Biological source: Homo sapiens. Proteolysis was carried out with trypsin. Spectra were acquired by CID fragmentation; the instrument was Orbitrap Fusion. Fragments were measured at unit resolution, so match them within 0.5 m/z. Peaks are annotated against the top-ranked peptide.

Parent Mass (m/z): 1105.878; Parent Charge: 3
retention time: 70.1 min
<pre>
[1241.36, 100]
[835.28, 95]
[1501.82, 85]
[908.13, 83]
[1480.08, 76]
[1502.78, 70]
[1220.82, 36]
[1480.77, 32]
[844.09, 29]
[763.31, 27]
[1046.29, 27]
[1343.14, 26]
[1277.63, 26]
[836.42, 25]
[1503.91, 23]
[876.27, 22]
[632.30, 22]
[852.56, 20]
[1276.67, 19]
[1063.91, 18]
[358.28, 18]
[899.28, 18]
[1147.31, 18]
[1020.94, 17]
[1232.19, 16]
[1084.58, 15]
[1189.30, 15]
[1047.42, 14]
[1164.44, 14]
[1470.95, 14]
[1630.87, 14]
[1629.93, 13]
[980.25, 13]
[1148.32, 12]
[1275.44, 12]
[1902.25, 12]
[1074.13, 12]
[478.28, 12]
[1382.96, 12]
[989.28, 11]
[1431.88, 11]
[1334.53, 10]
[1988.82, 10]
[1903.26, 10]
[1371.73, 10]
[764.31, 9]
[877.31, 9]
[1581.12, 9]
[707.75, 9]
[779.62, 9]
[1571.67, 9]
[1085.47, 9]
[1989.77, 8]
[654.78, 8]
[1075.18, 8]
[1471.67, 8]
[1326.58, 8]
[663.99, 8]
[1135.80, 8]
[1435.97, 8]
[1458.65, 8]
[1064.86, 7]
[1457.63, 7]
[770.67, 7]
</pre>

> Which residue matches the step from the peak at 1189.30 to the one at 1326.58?
The residue mass of histidine (H) is 137.06, which matches the gap of 137.28.

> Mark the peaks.
y8 632.30
y9 763.31
y10 876.27
y12 1046.29
y13 1147.31
y14 1275.44
y16 1501.82
y17 1629.93
y22^2 1063.91
y26^2 1241.36
y29^2 1382.96
y31^2 1480.08
b2 358.28
b7 835.28
b11 1189.30
b12 1326.58
b12^2 663.99
b13^2 707.75
b15^2 779.62
b16^2 844.09
b17^2 908.13
b19^2 1020.94
b21^2 1135.80
b23^2 1220.82
b24^2 1277.63
b25^2 1343.14
b32^2 1571.67
y26-18^2 1232.19
b10-18 1084.58
y11 or b9 989.28
y24^2 or b22^2 1164.44
y9 isotope 764.31
b7 isotope 836.42
y10 isotope 877.31
y12 isotope 1047.42
b10-18 isotope 1085.47
y13 isotope 1148.32
y16 isotope 1502.78
y17 isotope 1630.87

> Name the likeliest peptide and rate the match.
(tmt)-GAPPPGEPGLSHSGSEQPEQTGLLMGGASGGAR
Confidence: very high

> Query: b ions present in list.
b2, b7, b11, b12, b13, b15, b16, b17, b19, b21, b23, b24, b25 and b32.